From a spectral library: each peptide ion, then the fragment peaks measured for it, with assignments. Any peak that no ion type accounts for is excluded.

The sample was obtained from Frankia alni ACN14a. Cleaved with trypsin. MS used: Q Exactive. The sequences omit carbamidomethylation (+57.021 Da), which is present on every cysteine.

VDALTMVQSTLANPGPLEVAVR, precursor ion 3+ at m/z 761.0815
175.1192/14% y1
185.1285/7% internal-AL
215.1029/19% b2
215.1382/6% internal-LT
228.1345/5% internal-VQ
286.1401/26% b3
299.1712/5% internal-LAN
345.2248/6% y3
392.2393/14% y7(2+)
444.2927/11% y4
469.2773/34% y9(2+)
482.2611/6% b5-H2O
573.3365/10% y5
613.3008/7% b6-H2O
631.3127/10% b6
730.3826/5% b7
783.4756/33% y7
840.4965/25% y8
858.4452/7% b8
937.5469/100% y9
1051.5912/21% y10
1122.6279/14% y11
Probability: 99%